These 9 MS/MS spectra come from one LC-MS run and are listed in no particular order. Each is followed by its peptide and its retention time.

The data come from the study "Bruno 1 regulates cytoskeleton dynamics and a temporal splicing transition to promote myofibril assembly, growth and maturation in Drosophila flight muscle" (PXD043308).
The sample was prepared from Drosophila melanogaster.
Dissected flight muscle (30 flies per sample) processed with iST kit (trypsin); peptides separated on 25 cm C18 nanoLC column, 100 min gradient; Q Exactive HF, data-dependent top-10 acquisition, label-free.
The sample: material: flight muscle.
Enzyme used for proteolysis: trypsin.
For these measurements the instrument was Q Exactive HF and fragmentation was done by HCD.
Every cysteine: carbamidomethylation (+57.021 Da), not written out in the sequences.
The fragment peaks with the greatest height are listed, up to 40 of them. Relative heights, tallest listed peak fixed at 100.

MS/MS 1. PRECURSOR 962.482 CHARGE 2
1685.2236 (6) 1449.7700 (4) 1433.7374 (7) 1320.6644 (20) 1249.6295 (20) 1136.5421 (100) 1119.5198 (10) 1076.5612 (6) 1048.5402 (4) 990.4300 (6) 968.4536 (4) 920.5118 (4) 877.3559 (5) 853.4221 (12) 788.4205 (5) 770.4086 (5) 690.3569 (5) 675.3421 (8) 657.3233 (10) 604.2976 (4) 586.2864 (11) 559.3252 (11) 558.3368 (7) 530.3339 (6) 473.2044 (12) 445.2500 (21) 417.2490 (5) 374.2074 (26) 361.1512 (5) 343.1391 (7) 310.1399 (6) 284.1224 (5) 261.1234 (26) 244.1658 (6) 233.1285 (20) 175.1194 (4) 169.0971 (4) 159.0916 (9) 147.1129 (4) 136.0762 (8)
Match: ETPYLALPADYMGNQLK (confidence 0.99)
Fragment ions:
1685.2236 (6)[?] 1449.7700 (4)[?] 1433.7374 (7)[y13] 1320.6644 (20)[y12] 1249.6295 (20)[y11] 1136.5421 (100)[y10] 1119.5198 (10)[y10-NH3] 1076.5612 (6)[?] 1048.5402 (4)[?] 990.4300 (6)[?] 968.4536 (4)[y8] 920.5118 (4)[?] 877.3559 (5)[?] 853.4221 (12)[y7] 788.4205 (5)[b7] 770.4086 (5)[b7-H2O] 690.3569 (5)[y6] 675.3421 (8)[b6] 657.3233 (10)[b6-H2O] 604.2976 (4)[b5] 586.2864 (11)[b5-H2O] 559.3252 (11)[y5] 558.3368 (7)[?] 530.3339 (6)[?] 473.2044 (12)[b4-H2O] 445.2500 (21)[?] 417.2490 (5)[?] 374.2074 (26)[internal PYL] 361.1512 (5)[?] 343.1391 (7)[?] 310.1399 (6)[b3-H2O] 284.1224 (5)[internal PAD] 261.1234 (26)[internal PY] 244.1658 (6)[?] 233.1285 (20)[internal PY-CO] 175.1194 (4)[?] 169.0971 (4)[internal PA] 159.0916 (9)[?] 147.1129 (4)[y1] 136.0762 (8)[Y immonium]
tR = 66.4 min

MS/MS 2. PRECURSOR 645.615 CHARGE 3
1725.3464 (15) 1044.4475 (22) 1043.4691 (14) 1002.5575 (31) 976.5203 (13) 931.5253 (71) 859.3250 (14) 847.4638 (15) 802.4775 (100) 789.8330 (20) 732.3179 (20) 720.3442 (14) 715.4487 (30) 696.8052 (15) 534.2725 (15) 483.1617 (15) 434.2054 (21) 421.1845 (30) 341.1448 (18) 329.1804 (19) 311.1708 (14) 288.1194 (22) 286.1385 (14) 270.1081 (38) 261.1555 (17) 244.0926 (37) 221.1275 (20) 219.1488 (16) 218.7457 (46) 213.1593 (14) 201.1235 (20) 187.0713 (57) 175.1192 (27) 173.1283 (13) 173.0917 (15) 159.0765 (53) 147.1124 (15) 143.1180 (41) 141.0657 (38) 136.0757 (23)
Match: GEGIDAGYGEHEWICNK (confidence 0.98)
Fragment ions:
1725.3464 (15)[?] 1044.4475 (22)[?] 1043.4691 (14)[?] 1002.5575 (31)[?] 976.5203 (13)[?] 931.5253 (71)[?] 859.3250 (14)[?] 847.4638 (15)[?] 802.4775 (100)[?] 789.8330 (20)[y13^2] 732.3179 (20)[y12^2] 720.3442 (14)[y5] 715.4487 (30)[?] 696.8052 (15)[y11^2] 534.2725 (15)[y4] 483.1617 (15)[?] 434.2054 (21)[?] 421.1845 (30)[y3] 341.1448 (18)[?] 329.1804 (19)[?] 311.1708 (14)[?] 288.1194 (22)[?] 286.1385 (14)[internal GID] 270.1081 (38)[?] 261.1555 (17)[y2] 244.0926 (37)[b3] 221.1275 (20)[?] 219.1488 (16)[?] 218.7457 (46)[?] 213.1593 (14)[?] 201.1235 (20)[?] 187.0713 (57)[b2] 175.1192 (27)[?] 173.1283 (13)[?] 173.0917 (15)[?] 159.0765 (53)[a2] 147.1124 (15)[y1] 143.1180 (41)[?] 141.0657 (38)[?] 136.0757 (23)[Y immonium]
Probably co-isolated: ADTAESSLNIIR (2+, m/z 645.34): 175.1192 [y1]; 288.1194 [b3]; 715.4487 [y6]; 802.4775 [y7]; 931.5253 [y8]; 1002.5575 [y9]
tR = 48.2 min

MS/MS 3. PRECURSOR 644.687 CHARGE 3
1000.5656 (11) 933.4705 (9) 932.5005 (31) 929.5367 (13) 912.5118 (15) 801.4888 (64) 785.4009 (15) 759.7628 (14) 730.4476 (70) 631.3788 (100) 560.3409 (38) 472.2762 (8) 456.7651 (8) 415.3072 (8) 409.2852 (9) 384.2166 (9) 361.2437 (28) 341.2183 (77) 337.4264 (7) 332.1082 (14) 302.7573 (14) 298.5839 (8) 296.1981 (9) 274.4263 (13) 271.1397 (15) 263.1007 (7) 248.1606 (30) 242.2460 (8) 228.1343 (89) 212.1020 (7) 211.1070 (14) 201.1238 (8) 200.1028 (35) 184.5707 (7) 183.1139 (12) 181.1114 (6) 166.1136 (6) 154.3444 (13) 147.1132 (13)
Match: LNLLSEDFAQAVAAQLTK (confidence 0.99)
Fragment ions:
1000.5656 (11)[y10] 933.4705 (9)[?] 932.5005 (31)[?] 929.5367 (13)[y9] 912.5118 (15)[y9-NH3] 801.4888 (64)[y8] 785.4009 (15)[b7] 759.7628 (14)[?] 730.4476 (70)[y7] 631.3788 (100)[y6] 560.3409 (38)[y5] 472.2762 (8)[y4-NH3] 456.7651 (8)[y9-NH3^2] 415.3072 (8)[?] 409.2852 (9)[?] 384.2166 (9)[?] 361.2437 (28)[y3] 341.2183 (77)[b3] 337.4264 (7)[?] 332.1082 (14)[internal SED] 302.7573 (14)[?] 298.5839 (8)[?] 296.1981 (9)[?] 274.4263 (13)[?] 271.1397 (15)[internal AQA] 263.1007 (7)[internal DF] 248.1606 (30)[y2] 242.2460 (8)[?] 228.1343 (89)[b2] 212.1020 (7)[?] 211.1070 (14)[b2-NH3] 201.1238 (8)[internal LS] 200.1028 (35)[internal AQ] 184.5707 (7)[?] 183.1139 (12)[internal LS-H2O] 181.1114 (6)[?] 166.1136 (6)[?] 154.3444 (13)[?] 147.1132 (13)[y1]
tR = 81.9 min

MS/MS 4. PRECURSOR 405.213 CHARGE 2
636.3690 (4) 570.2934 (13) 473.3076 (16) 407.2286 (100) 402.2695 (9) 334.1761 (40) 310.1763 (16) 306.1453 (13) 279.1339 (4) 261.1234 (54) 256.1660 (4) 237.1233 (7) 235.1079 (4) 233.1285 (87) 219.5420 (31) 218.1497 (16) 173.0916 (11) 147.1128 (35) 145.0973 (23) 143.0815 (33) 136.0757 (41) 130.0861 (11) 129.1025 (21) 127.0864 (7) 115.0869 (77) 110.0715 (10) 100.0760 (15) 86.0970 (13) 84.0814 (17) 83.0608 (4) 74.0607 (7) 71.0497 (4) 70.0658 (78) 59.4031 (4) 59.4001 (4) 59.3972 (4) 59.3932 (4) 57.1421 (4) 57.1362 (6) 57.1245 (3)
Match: AAPYPYK (confidence 0.99)
Fragment ions:
636.3690 (4)[?] 570.2934 (13)[y4] 473.3076 (16)[?] 407.2286 (100)[y3] 402.2695 (9)[?] 334.1761 (40)[y5^2] 310.1763 (16)[y2] 306.1453 (13)[?] 279.1339 (4)[?] 261.1234 (54)[internal PY] 256.1660 (4)[?] 237.1233 (7)[?] 235.1079 (4)[?] 233.1285 (87)[internal PY-CO] 219.5420 (31)[?] 218.1497 (16)[?] 173.0916 (11)[?] 147.1128 (35)[y1] 145.0973 (23)[?] 143.0815 (33)[b2] 136.0757 (41)[Y immonium] 130.0861 (11)[y1-NH3] 129.1025 (21)[y1-H2O] 127.0864 (7)[?] 115.0869 (77)[a2] 110.0715 (10)[?] 100.0760 (15)[?] 86.0970 (13)[?] 84.0814 (17)[K-NH3 immonium] 83.0608 (4)[?] 74.0607 (7)[?] 71.0497 (4)[?] 70.0658 (78)[P immonium] 59.4031 (4)[?] 59.4001 (4)[?] 59.3972 (4)[?] 59.3932 (4)[?] 57.1421 (4)[?] 57.1362 (6)[?] 57.1245 (3)[?]
tR = 29.4 min

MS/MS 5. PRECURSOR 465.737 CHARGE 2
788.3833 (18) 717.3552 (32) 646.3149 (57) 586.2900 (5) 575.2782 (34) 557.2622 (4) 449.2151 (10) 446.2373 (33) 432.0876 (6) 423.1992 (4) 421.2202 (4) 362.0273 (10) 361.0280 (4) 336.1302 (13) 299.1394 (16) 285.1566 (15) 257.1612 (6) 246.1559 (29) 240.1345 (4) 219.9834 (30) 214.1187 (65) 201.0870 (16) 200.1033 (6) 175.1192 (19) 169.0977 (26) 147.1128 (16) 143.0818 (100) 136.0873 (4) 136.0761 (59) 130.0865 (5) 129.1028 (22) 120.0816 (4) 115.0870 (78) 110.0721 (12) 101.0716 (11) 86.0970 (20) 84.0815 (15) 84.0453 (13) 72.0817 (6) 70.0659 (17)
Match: AAAAAEAEAR (confidence 0.99)
Fragment ions:
788.3833 (18)[y8] 717.3552 (32)[y7] 646.3149 (57)[y6] 586.2900 (5)[?] 575.2782 (34)[y5] 557.2622 (4)[y5-H2O] 449.2151 (10)[?] 446.2373 (33)[y4] 432.0876 (6)[?] 423.1992 (4)[?] 421.2202 (4)[?] 362.0273 (10)[?] 361.0280 (4)[?] 336.1302 (13)[?] 299.1394 (16)[?] 285.1566 (15)[b4] 257.1612 (6)[a4] 246.1559 (29)[y2] 240.1345 (4)[?] 219.9834 (30)[?] 214.1187 (65)[b3] 201.0870 (16)[internal AE] 200.1033 (6)[?] 175.1192 (19)[y1] 169.0977 (26)[?] 147.1128 (16)[?] 143.0818 (100)[b2] 136.0873 (4)[?] 136.0761 (59)[?] 130.0865 (5)[?] 129.1028 (22)[?] 120.0816 (4)[?] 115.0870 (78)[a2] 110.0721 (12)[?] 101.0716 (11)[?] 86.0970 (20)[?] 84.0815 (15)[?] 84.0453 (13)[E-H2O immonium] 72.0817 (6)[?] 70.0659 (17)[?]
tR = 18.2 min

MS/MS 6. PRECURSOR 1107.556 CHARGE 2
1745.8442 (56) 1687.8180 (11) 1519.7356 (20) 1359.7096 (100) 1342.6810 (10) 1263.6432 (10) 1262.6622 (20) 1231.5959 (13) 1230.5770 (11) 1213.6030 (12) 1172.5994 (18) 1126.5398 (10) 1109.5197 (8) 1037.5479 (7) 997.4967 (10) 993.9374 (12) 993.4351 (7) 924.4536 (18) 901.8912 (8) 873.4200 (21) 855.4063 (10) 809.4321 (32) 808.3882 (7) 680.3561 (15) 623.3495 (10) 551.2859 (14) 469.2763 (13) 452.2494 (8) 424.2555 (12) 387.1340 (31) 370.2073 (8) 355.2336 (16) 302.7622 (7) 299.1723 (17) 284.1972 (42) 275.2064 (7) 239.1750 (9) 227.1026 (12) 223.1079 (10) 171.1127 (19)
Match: AVLANPECPPQIDWANYKK (confidence 0.99)
Fragment ions:
1745.8442 (56)[y14] 1687.8180 (11)[?] 1519.7356 (20)[y12] 1359.7096 (100)[y11] 1342.6810 (10)[y11-NH3] 1263.6432 (10)[?] 1262.6622 (20)[y10] 1231.5959 (13)[?] 1230.5770 (11)[?] 1213.6030 (12)[?] 1172.5994 (18)[?] 1126.5398 (10)[?] 1109.5197 (8)[?] 1037.5479 (7)[y8] 997.4967 (10)[?] 993.9374 (12)[?] 993.4351 (7)[?] 924.4536 (18)[y7] 901.8912 (8)[?] 873.4200 (21)[y14^2] 855.4063 (10)[b8] 809.4321 (32)[y6] 808.3882 (7)[?] 680.3561 (15)[y11^2] 623.3495 (10)[y5] 551.2859 (14)[internal PPQID] 469.2763 (13)[b5] 452.2494 (8)[b5-NH3] 424.2555 (12)[?] 387.1340 (31)[internal PEC] 370.2073 (8)[?] 355.2336 (16)[b4] 302.7622 (7)[?] 299.1723 (17)[internal LAN] 284.1972 (42)[b3] 275.2064 (7)[y2] 239.1750 (9)[?] 227.1026 (12)[internal PE] 223.1079 (10)[?] 171.1127 (19)[b2]
tR = 55.3 min

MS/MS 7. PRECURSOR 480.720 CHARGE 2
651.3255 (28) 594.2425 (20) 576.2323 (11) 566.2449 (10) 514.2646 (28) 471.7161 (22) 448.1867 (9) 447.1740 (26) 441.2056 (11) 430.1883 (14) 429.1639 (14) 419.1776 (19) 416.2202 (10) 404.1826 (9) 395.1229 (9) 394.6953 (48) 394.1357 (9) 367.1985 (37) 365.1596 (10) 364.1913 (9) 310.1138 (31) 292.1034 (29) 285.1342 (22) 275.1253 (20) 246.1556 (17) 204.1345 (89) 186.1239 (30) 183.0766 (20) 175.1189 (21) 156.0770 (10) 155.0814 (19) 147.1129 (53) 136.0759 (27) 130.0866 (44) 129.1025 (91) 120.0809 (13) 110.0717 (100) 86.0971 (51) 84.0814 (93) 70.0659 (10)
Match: GDHHFYGK (confidence 0.99)
Fragment ions:
651.3255 (28)[y5] 594.2425 (20)[b5] 576.2323 (11)[b5-H2O] 566.2449 (10)[a5] 514.2646 (28)[y4] 471.7161 (22)[p-H2O^2] 448.1867 (9)[?] 447.1740 (26)[b4] 441.2056 (11)[?] 430.1883 (14)[?] 429.1639 (14)[b4-H2O] 419.1776 (19)[a4] 416.2202 (10)[?] 404.1826 (9)[?] 395.1229 (9)[?] 394.6953 (48)[y6^2] 394.1357 (9)[?] 367.1985 (37)[y3] 365.1596 (10)[?] 364.1913 (9)[?] 310.1138 (31)[b3] 292.1034 (29)[b3-H2O] 285.1342 (22)[internal HF] 275.1253 (20)[internal HH] 246.1556 (17)[?] 204.1345 (89)[y2] 186.1239 (30)[y2-H2O] 183.0766 (20)[?] 175.1189 (21)[?] 156.0770 (10)[?] 155.0814 (19)[?] 147.1129 (53)[y1] 136.0759 (27)[Y immonium] 130.0866 (44)[y1-NH3] 129.1025 (91)[y1-H2O] 120.0809 (13)[F immonium] 110.0717 (100)[H immonium] 86.0971 (51)[?] 84.0814 (93)[K-NH3 immonium] 70.0659 (10)[?]
tR = 17.6 min

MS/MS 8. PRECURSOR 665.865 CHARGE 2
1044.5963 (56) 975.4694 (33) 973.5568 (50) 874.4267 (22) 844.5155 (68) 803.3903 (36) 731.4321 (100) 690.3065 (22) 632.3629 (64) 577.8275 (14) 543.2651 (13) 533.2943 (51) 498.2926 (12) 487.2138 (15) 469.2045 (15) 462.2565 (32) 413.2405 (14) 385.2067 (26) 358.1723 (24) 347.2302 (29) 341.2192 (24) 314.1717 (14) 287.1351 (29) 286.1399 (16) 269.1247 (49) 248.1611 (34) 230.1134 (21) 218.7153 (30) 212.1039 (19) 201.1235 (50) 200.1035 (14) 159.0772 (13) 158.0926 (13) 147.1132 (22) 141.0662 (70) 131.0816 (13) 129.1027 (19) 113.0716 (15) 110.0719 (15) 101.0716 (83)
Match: GTQAEIVVADVTK (confidence 0.99)
Fragment ions:
1044.5963 (56)[y10] 975.4694 (33)[?] 973.5568 (50)[y9] 874.4267 (22)[?] 844.5155 (68)[y8] 803.3903 (36)[?] 731.4321 (100)[y7] 690.3065 (22)[?] 632.3629 (64)[y6] 577.8275 (14)[y11-H2O^2] 543.2651 (13)[?] 533.2943 (51)[y5] 498.2926 (12)[?] 487.2138 (15)[b5] 469.2045 (15)[b5-H2O] 462.2565 (32)[y4] 413.2405 (14)[internal AEIV] 385.2067 (26)[internal VVAD] 358.1723 (24)[b4] 347.2302 (29)[y3] 341.2192 (24)[?] 314.1717 (14)[internal AEI] 287.1351 (29)[b3] 286.1399 (16)[internal VAD] 269.1247 (49)[b3-H2O] 248.1611 (34)[y2] 230.1134 (21)[internal TQ] 218.7153 (30)[?] 212.1039 (19)[internal TQ-H2O] 201.1235 (50)[internal VT] 200.1035 (14)[internal QA] 159.0772 (13)[b2] 158.0926 (13)[?] 147.1132 (22)[y1] 141.0662 (70)[b2-H2O] 131.0816 (13)[a2] 129.1027 (19)[y1-H2O] 113.0716 (15)[?] 110.0719 (15)[?] 101.0716 (83)[Q immonium]
tR = 48.5 min

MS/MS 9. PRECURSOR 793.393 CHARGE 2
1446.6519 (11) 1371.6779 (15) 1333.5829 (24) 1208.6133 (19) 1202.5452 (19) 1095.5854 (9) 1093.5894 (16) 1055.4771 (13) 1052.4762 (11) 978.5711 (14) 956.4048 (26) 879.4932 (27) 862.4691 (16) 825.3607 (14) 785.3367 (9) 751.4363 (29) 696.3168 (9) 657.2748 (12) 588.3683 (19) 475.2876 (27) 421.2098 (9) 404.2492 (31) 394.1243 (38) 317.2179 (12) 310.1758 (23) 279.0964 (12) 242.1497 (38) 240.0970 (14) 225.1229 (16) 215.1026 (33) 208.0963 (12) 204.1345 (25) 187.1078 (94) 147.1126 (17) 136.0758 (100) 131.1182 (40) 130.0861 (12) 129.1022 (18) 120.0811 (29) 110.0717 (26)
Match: DVYDDVQYLASLGK (confidence 0.99)
Fragment ions:
1446.6519 (11)[?] 1371.6779 (15)[y12] 1333.5829 (24)[?] 1208.6133 (19)[y11] 1202.5452 (19)[?] 1095.5854 (9)[?] 1093.5894 (16)[y10] 1055.4771 (13)[?] 1052.4762 (11)[?] 978.5711 (14)[?] 956.4048 (26)[?] 879.4932 (27)[y8] 862.4691 (16)[y8-NH3] 825.3607 (14)[?] 785.3367 (9)[?] 751.4363 (29)[y7] 696.3168 (9)[?] 657.2748 (12)[?] 588.3683 (19)[y6] 475.2876 (27)[y5] 421.2098 (9)[?] 404.2492 (31)[y4] 394.1243 (38)[internal YDD] 317.2179 (12)[y3] 310.1758 (23)[?] 279.0964 (12)[internal YD] 242.1497 (38)[?] 240.0970 (14)[?] 225.1229 (16)[?] 215.1026 (33)[b2] 208.0963 (12)[?] 204.1345 (25)[y2] 187.1078 (94)[a2] 147.1126 (17)[y1] 136.0758 (100)[Y immonium] 131.1182 (40)[?] 130.0861 (12)[y1-NH3] 129.1022 (18)[y1-H2O] 120.0811 (29)[?] 110.0717 (26)[?]
tR = 73.7 min